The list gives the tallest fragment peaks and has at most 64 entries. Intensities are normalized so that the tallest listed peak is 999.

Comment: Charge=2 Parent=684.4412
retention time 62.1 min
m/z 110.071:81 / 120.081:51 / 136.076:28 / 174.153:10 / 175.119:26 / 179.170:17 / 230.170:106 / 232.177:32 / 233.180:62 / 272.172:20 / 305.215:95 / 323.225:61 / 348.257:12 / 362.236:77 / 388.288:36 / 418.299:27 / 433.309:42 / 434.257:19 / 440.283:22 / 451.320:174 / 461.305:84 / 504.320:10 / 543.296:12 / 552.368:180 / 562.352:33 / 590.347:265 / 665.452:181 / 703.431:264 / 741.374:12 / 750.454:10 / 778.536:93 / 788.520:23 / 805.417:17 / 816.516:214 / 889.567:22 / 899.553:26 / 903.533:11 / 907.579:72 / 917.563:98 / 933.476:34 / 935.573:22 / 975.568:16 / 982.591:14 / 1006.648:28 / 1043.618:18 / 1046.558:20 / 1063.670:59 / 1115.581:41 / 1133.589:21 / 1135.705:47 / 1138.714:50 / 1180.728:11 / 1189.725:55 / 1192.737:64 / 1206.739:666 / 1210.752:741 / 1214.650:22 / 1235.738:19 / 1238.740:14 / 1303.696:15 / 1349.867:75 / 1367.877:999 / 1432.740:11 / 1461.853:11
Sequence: (+304.21)-GVEILTK(+304.21) (confidence 0.99)
PTMs: a TMTpro tag on the N-terminus and a TMTpro tag on K7
Precursor error: -0.2 ppm
Share of listed intensity explained: 52%
Cleavages seen: 6 of 6
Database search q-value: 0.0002
Residues whose order the peaks leave open: none
Peak assignments: [(305.215, "cleaved tag"), (362.236, "b(1)"), (433.309, "a(2)"), (451.320, "y(1)"), (461.305, "b(2)"), (552.368, "y(2)"), (562.352, "a(3)"), (590.347, "b(3)"), (665.452, "y(3)"), (703.431, "b(4)"), (778.536, "y(4)"), (788.520, "a(5)"), (816.516, "b(5)"), (889.567, "y(5)-H2O"), (899.553, "b(6)-H2O"), (907.579, "y(5)"), (917.563, "b(6)"), (1006.648, "y(6)"), (1367.877, "precursor")]

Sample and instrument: Organism: Rattus norvegicus. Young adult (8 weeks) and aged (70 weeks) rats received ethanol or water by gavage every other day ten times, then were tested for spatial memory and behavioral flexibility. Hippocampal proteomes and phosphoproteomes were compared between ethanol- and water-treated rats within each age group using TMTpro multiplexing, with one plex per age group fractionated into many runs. The sample: material: hippocampus; time: aged (70 weeks old at start); tmt mix: ethanol gavage and water gavage rats; fraction: 9. The peptides result from digestion with trypsin. The experiment used Q Exactive HF as its mass spectrometer.